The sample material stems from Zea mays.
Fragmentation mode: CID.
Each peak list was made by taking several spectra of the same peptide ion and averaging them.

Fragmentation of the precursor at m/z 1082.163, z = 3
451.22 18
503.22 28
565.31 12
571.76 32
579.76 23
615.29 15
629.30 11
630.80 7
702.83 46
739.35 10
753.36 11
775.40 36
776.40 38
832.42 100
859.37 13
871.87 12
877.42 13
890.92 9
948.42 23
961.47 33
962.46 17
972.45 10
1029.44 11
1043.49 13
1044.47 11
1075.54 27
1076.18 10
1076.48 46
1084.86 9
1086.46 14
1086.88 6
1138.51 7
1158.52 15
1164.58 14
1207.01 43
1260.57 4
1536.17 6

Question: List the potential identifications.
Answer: VC[+57.0215]KDPQMLADVFVNYDC[+57.0215]DLEGPNLFER
Reliability: 98%

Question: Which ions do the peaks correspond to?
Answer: y7 832.42, b12++ 702.83, parent-NH3+++ 1076.48, b20++ 1207.01, y6 775.40, y8 961.47, b4 503.22, b16++ 948.42, b10++ 579.76, y3 451.22, y8 isotope 962.46, b10 1158.52, b7 859.37, b9 1043.49, b11++ 629.30, b9 isotope 1044.47, b8 972.45, b15++ 890.92

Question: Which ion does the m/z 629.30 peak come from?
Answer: At m/z 629.30 the ion is b11++, which denotes the first 11 residues (VCKDPQMLADV), charge 2+.

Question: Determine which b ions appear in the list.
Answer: b4, b7, b8, b9, b10, b11, b12, b15, b16 and b20.